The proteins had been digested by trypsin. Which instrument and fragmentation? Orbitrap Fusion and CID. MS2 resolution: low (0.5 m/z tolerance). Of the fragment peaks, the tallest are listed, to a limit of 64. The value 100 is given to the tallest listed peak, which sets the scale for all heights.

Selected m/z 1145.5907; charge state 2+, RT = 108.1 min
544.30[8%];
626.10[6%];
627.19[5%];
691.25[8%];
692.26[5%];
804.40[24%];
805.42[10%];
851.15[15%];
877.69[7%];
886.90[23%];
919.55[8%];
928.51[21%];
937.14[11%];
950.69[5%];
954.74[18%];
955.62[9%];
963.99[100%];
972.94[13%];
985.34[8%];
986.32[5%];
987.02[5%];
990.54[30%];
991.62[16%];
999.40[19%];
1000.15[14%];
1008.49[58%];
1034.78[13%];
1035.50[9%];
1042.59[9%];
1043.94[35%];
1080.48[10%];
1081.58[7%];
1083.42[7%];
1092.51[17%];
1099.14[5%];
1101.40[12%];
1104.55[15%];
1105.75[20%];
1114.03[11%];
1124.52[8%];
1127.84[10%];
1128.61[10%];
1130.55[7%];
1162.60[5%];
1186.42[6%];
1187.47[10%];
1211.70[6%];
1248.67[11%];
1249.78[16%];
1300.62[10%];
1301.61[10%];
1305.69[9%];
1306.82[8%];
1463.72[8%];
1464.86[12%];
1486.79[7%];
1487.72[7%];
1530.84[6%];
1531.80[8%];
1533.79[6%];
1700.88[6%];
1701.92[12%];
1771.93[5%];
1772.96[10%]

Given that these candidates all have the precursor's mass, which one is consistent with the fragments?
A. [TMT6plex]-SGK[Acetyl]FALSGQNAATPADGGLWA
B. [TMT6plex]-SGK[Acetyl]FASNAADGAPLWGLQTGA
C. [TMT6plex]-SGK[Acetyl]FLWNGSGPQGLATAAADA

The answer is [TMT6plex]-SGK[Acetyl]FLWNGSGPQGLATAAADA, option C. Looking at matched b and y ions, we get 5 for A, 7 for B and 23 for C.

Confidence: 99%
Ion assignments:
1008.49  b18++
1043.94  b19++
990.54  b6
804.40  b5
991.62  b6 isotope
1104.55  b7
851.15  b14++
937.14  b16++
1248.67  b9
805.42  b5 isotope
1300.62  y15
1301.61  y15 isotope
1042.59  y12
1305.69  b10
1306.82  b10 isotope
691.25  b4
985.34  y11
544.30  b3
1487.72  y16 isotope
1486.79  y16
1530.84  b12
1700.88  b14
1186.42  y14
1771.93  b15
986.32  y11 isotope